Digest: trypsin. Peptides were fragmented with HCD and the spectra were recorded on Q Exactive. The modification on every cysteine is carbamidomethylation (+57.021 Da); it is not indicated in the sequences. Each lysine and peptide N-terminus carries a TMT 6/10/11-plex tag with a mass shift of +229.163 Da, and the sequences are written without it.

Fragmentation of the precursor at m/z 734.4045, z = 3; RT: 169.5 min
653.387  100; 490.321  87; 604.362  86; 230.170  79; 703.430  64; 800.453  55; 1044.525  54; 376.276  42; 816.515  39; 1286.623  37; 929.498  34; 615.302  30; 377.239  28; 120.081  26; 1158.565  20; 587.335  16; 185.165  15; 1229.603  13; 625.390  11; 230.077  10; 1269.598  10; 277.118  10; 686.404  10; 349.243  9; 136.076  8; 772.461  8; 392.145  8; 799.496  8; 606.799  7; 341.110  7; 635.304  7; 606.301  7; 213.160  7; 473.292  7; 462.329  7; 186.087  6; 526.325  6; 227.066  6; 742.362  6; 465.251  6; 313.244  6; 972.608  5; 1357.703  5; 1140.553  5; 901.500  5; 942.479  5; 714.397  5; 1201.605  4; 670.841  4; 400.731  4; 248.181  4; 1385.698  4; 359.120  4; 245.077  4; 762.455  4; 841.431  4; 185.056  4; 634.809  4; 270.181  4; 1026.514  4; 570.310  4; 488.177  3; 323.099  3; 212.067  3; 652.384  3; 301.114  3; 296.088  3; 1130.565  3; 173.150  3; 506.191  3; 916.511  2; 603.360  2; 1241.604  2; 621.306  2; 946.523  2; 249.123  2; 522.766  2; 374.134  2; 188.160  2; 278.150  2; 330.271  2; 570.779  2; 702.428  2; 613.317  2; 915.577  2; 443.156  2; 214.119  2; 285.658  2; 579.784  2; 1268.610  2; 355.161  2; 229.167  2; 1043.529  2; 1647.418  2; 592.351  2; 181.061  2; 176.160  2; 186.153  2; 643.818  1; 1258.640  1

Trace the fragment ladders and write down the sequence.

Given a precursor m/z of 734.4045 and a charge of 3+, the neutral mass equals 2200.192 Da.

y-ion series, C-terminus onward, starting at 19.018 (water plus a proton):
y1 376.276: +357.258 = K(+229.16)
y3 604.362: +228.086 = a gap consistent with M + P, or N + N
y4 703.430: +99.068 = V
y5 816.515: +113.085 = L/I
y6 915.577: +99.062 = V
y7 972.608: +57.031 = G
From the final y ion to the whole peptide (MH+): 1228.59 = a stretch that the mass alone does not identify

We read the b series from the N-terminus, starting from a proton (1.007):
b1 377.239: +376.232 = F with the terminal +229.16
b2 490.321: +113.082 = L/I
b3 653.387: +163.066 = Y
b4 800.453: +147.066 = F
b5 929.498: +129.045 = E
b6 1044.525: +115.027 = D
b7 1158.565: +114.040 = N
b8 1229.603: +71.038 = A
b9 1286.623: +57.020 = G
b10 1385.698: +99.075 = V

That gives FLYFEDNAGVLV<228.086>K; these steps do not settle the rest. L stands for leucine or isoleucine, which have the same mass.

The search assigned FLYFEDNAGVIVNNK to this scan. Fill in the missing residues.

Gap 228.086 -> NN (228.086)
Calculated mass 2200.193 Da; observed 2200.192 Da.

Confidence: 0.99
Peak identities: imm. F at 120.081 | imm. Y at 136.076 | int(VI-CO) at 185.165 | int(NA) at 186.087 | int(VI) at 213.160 | int(VN) at 214.119 | int(ED-H2O) at 227.066 | int(DN) at 230.077 | tag ion at 230.170 | int(ED) at 245.077 | int(FE-CO) at 249.123 | int(GVI) at 270.181 | int(FE) at 277.118 | int(DNA) at 301.114 | int(EDN-H2O) at 341.110 | a1 at 349.243 | int(EDN) at 359.120 | int(FED-H2O) at 374.134 | y1 at 376.276 | b1 at 377.239 | int(FED) at 392.145 | a2 at 462.329 | y2-NH3 at 473.292 | b2 at 490.321 | int(FEDN) at 506.191 | y3-NH3 at 587.335 | y3 at 604.362 | a3 at 625.390 | b3 at 653.387 | y4-NH3 at 686.404 | y4 at 703.430 | a4 at 772.461 | b4 at 800.453 | y5 at 816.515 | a5 at 901.500 | y6 at 915.577 | b5 at 929.498 | y7 at 972.608 | b6-H2O at 1026.514 | b6 at 1044.525 | a7 at 1130.565 | b7-H2O at 1140.553 | b7 at 1158.565 | a8 at 1201.605 | b8 at 1229.603 | b9-H2O at 1268.610 | b9-NH3 at 1269.598 | b9 at 1286.623 | a10 at 1357.703 | b10 at 1385.698